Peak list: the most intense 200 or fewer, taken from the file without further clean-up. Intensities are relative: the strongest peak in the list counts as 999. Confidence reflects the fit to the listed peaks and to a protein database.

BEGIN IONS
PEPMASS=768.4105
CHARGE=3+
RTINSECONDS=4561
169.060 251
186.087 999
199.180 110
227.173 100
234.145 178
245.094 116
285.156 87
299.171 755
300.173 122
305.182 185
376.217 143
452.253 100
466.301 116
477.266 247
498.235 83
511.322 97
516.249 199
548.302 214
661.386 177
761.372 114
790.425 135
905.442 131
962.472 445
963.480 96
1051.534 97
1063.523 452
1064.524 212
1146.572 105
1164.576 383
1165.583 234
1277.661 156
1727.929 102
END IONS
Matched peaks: [(234.15, "y2 +SK"), (305.18, "y3 +A"), (376.22, "y4 +A"), (477.27, "y5 +T"), (548.30, "y6 +A"), (661.39, "y7 +L"), (790.43, "y8 +E"), (905.44, "y9 +D"), (962.47, "y10 +G"), (1063.52, "y11 +T"), (1164.58, "y12 +T"), (1277.66, "y13 +L"), (761.37, "y15^2 +PM[+15.9949]"), (186.09, "b2 +GQ"), (299.17, "b3 +L"), (511.32, "b5 +IV"), (1146.57, "y12-H2O"), (169.06, "b2-NH3"), (199.18, "internal-LI-CO"), (227.17, "internal-LI"), (245.09, "internal-PM[+15.9949]"), (300.17, "b3 M+1"), (963.48, "y10 M+1"), (1064.52, "y11 M+1"), (1165.58, "y12 M+1")]
ID: GQLIVLTGPM[+15.9949]LTTGDELATAASK - 0.99
Formula: C99H171N25O35S; Calculated mass: 2302.2090 Da; Precursor mass error: +0.3 ppm; Bonds covered: 16 of 22; Taxon: Aspergillus brasiliensis; Neutral mass: 2302.210 Da; Order taken from the database: G1-Q2, I4-V5, L6-G8, P9-M10, S22-K23

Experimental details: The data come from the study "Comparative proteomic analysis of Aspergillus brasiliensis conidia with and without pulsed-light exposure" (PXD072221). The analysed material came from Aspergillus brasiliensis CBS 101740. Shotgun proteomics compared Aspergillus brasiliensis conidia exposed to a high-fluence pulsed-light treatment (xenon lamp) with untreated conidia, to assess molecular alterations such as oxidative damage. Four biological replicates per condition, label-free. Recorded for this sample: strain: CBS 101740; material: conidia; treatment: untreated control; dose: 0 J/cm2. Digest: trypsin. Source instrument: Q Exactive HF.